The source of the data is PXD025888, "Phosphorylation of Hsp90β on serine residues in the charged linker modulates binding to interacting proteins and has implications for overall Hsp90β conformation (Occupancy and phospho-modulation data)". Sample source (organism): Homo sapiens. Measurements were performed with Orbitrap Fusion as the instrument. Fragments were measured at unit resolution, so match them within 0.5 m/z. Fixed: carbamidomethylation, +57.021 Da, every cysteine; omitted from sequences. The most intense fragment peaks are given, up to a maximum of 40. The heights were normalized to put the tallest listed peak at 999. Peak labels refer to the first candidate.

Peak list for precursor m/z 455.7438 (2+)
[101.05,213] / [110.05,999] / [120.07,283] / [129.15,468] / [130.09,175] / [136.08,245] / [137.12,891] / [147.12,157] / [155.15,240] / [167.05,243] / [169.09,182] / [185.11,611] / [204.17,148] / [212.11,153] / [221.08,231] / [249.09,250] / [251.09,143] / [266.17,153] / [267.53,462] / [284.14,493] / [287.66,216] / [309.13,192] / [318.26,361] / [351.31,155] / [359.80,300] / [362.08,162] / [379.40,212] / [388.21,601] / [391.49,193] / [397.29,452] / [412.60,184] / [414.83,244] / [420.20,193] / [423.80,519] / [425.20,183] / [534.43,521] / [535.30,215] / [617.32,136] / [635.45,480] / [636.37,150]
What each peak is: 185.11 y1 +R(+10) | 284.14 y2 +V | 397.29 y3 +I | 534.43 y4 +H | 635.45 y5 +T | 318.26 y5++ | 129.15 b2 +AG | 167.05 y1-H2O | 266.17 y2-H2O | 379.40 y3-H2O | 101.05 a2 | 110.05 imm. H | 535.30 y4 isotope | 636.37 y5 isotope
Plausible peptides:
- AGM(ox)THIVR(+10) (confidence 99%)
Modified residues: oxidation on M3 and a heavy SILAC label on R8
Calculated monoisotopic mass: 909.4730 Da
Precursor mass error: +0.1 ppm
Share of listed intensity explained: 45%
Precursor neutral mass: 909.473 Da